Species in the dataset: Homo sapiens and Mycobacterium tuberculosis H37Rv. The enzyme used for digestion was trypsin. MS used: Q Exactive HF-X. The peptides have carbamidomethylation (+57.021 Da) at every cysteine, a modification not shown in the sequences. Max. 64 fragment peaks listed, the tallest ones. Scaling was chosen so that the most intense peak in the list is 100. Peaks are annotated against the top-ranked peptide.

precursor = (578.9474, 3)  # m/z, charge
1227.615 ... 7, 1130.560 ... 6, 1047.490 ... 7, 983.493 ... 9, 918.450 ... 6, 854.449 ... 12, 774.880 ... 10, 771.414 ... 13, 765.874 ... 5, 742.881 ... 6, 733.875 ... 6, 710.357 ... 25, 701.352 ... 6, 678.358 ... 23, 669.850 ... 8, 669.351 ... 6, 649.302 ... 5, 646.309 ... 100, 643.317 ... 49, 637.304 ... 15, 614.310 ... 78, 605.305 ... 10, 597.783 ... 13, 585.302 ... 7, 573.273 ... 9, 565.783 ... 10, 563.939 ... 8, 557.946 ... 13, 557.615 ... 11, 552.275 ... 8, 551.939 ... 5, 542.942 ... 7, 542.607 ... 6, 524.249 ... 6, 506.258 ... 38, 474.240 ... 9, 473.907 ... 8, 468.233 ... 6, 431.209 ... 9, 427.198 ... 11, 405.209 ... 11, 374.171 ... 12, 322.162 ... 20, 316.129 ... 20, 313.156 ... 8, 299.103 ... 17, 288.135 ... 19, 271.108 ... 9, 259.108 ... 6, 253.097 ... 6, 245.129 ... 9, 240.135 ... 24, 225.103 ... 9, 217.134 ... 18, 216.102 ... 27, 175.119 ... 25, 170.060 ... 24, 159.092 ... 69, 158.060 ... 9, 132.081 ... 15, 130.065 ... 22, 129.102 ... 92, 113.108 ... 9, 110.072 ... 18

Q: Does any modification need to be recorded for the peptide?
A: Yes, the peptide is modified: oxidation on M7.

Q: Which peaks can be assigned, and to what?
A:
ion	m/z
y1	175.119
y3	405.209
y4	506.258
y5	643.317
y5++	322.162
y6	771.414
y7	918.450
y8	1047.490
y8++	524.249
y9++	597.783
y10++	646.309
y10+++	431.209
y11++	710.357
y11+++	473.907
y12++	774.880
b2	316.129
y5-H2O++	313.156
y7-CH4SO	854.449
y8-CH4SO	983.493
y9-CH4SO	1130.560
y9-CH4SO++	565.783
y10-CH4SO	1227.615
y10-CH4SO++	614.310
y10-H2O++	637.304
y11-CH4SO++	678.358
y11-H2O++	701.352
y12-CH4SO++	742.881
y12-H2O++	765.874
b3-NH3	427.198
a2	288.135
prec-CH4SO+++	557.615
prec-NH3+++	573.273
int. PF-CO	217.134
int. PF	245.129
int. PFE	374.171
int. PFEM(ox)K	649.302
imm. H	110.072
imm. W	159.092
y11+++ isotope	474.240
prec-CH4SO+++ isotope	557.946

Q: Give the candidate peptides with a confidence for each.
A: WEKPFEM(ox)KHTTER
Confidence in the match: near certain, 99%